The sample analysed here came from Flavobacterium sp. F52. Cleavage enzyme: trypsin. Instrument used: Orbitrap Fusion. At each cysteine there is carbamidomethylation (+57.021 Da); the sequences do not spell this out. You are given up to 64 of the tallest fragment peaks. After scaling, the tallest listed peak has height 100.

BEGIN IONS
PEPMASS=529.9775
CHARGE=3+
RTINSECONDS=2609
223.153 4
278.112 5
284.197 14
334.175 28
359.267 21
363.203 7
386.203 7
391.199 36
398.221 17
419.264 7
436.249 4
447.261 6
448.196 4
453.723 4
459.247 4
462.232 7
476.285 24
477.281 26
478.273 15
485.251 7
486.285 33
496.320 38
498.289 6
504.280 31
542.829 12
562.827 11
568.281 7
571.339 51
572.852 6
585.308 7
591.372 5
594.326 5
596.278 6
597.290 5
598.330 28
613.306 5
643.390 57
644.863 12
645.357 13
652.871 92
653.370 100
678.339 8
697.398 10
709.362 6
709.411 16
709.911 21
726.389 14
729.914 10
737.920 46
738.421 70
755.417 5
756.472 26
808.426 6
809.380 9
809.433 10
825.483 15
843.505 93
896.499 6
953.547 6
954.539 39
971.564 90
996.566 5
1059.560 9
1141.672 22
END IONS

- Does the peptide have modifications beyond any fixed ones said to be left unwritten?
  No, there is none to report.

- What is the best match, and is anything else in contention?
  IGIYGIQSLFHLVK
Reliability: 0.99

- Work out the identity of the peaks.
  {"y3+": 359.267, "y4+": 496.320, "y5+": 643.390, "y6+": 756.472, "y7+": 843.505, "y8+": 971.564, "y8++": 486.285, "y9++": 542.829, "y10+": 1141.672, "y10++": 571.339, "y11++": 652.871, "y12++": 709.411, "y13++": 737.920, "b3+": 284.197, "b4+": 447.261, "b5+": 504.280, "y7-H2O+": 825.483, "y8-H2O+": 953.547, "y8-NH3+": 954.539, "y8-H2O++": 477.281, "y10-NH3++": 562.827, "a4+": 419.264, "a5+": 476.285, "internal GIY": 334.175, "internal GIQS": 386.203, "internal GIYG": 391.199, "internal YGIQ": 462.232, "internal SLFH": 485.251, "y11++ isotope": 653.370, "y12++ isotope": 709.911, "y13++ isotope": 738.421}

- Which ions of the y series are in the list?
  y3, y4, y5, y6, y7, y8, y9, y10, y11, y12 and y13.